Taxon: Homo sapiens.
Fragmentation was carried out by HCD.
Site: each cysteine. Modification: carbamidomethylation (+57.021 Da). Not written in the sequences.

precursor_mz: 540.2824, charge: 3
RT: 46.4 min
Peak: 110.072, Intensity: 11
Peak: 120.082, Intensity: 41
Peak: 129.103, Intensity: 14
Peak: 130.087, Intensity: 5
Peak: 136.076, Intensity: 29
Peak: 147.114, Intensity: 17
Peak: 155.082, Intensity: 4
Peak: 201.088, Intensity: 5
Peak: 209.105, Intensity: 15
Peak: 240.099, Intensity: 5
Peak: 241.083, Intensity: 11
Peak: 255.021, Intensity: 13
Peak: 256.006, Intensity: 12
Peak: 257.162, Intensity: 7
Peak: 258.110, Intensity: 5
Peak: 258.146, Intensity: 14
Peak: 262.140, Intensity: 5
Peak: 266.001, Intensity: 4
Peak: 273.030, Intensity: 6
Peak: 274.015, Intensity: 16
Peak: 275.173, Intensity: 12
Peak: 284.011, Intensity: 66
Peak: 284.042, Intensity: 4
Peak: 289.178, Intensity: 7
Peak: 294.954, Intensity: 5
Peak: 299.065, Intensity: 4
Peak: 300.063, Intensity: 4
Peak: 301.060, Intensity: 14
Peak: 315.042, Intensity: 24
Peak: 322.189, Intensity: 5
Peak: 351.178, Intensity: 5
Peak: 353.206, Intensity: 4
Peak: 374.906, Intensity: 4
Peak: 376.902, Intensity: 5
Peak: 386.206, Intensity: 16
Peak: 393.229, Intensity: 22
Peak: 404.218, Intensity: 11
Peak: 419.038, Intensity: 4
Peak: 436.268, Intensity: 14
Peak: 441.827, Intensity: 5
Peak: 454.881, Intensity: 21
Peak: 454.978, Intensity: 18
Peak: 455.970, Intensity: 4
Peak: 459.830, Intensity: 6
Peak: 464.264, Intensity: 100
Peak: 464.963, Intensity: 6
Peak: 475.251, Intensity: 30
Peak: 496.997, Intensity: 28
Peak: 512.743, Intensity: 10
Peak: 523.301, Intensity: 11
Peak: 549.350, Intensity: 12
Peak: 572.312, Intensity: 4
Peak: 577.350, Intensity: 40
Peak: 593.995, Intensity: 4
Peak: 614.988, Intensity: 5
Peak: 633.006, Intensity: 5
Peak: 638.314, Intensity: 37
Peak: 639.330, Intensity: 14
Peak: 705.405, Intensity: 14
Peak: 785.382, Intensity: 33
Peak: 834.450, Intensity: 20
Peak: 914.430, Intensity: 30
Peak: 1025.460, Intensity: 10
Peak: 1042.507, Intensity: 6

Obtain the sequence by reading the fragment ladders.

Precursor: m/z 540.2824; charge: 3+; neutral mass: 1617.825 Da.

In the y series, reading runs from the C-terminus and begins at water plus a proton (19.018):
y1 147.114: +128.096 = K
y2 275.173: +128.059 = Q
y3 404.218: +129.045 = E
y4 475.251: +71.033 = A
y5 638.314: +163.063 = Y
y6 785.382: +147.068 = F
y7 914.430: +129.048 = E
Subtract the last y ion from the whole peptide (MH+): 704.40 = residues left unassigned

In the b series, reading runs from the N-terminus and begins at a proton (1.007):
b2 209.105: +208.098 = a gap that fits A + H (order open)
b3 322.189: +113.084 = L/I
b4 393.229: +71.040 = A
b5 464.264: +71.035 = A
b6 577.350: +113.086 = L/I
b7 705.405: +128.055 = Q
b8 834.450: +129.045 = E

So far the sequence reads [gap 208.098]LAALQEFYAEQK, with masses in place of the unread parts. I and L are not distinguished.

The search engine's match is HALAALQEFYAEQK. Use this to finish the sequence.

HA weighs 208.096, for the gap of 208.098.
Total: 1617.815 Da calculated, 1617.825 Da from the precursor.

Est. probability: 99%
Annotated peaks:
| m/z | ion |
|---|---|
| 110.072 | immonium H |
| 120.082 | immonium F |
| 129.103 | y1-H2O |
| 130.087 | y1-NH3 |
| 136.076 | immonium Y |
| 147.114 | y1 |
| 201.088 | AE internal |
| 209.105 | b2 |
| 240.099 | QE-H2O internal |
| 257.162 | y2-H2O |
| 258.110 | QE internal |
| 258.146 | y2-NH3 |
| 275.173 | y2 |
| 289.178 | b6 2+ |
| 322.189 | b3 |
| 353.206 | b7 2+ |
| 386.206 | y3-H2O |
| 393.229 | b4 |
| 404.218 | y3 |
| 436.268 | a5 |
| 464.264 | b5 |
| 475.251 | y4 |
| 512.743 | y8-H2O 2+ |
| 549.350 | a6 |
| 577.350 | b6 |
| 638.314 | y5 |
| 705.405 | b7 |
| 785.382 | y6 |
| 834.450 | b8 |
| 914.430 | y7 |
| 1025.460 | y8-NH3 |